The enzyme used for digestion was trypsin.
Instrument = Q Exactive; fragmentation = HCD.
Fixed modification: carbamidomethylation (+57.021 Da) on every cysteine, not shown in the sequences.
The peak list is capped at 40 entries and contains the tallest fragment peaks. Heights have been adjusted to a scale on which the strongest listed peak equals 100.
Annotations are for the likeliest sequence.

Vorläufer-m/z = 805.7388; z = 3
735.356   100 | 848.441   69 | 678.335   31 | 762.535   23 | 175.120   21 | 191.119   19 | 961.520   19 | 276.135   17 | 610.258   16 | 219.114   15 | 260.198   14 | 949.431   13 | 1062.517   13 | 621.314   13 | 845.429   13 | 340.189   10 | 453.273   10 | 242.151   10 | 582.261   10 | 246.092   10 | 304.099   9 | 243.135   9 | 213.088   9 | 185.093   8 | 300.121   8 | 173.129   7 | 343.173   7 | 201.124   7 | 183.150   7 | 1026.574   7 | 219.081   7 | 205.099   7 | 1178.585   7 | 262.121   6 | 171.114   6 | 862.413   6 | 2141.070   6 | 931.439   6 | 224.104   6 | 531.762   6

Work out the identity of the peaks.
{"175.120": "y1 +R", "621.314": "y6", "678.335": "y7 +G", "735.356": "y8 +G", "848.441": "y9 +L", "961.520": "y10 +I", "185.093": "b2 +SP", "300.121": "b3 +D", "610.258": "b5 +YF", "949.431": "b8 +PIE", "1062.517": "b9 +I", "343.173": "y3-NH3", "582.261": "a5", "171.114": "int(LG)", "205.099": "int(GF)", "213.088": "int(PD)", "243.135": "int(IE)", "246.092": "int(MN)", "262.121": "int(NF)", "340.189": "int(PIE)", "453.273": "int(PIEI)"}

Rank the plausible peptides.
* SPDYFPIEIMNFILGGGGFNAR (almost certain, 99%)

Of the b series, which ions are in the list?
b2, b3, b5, b8 and b9.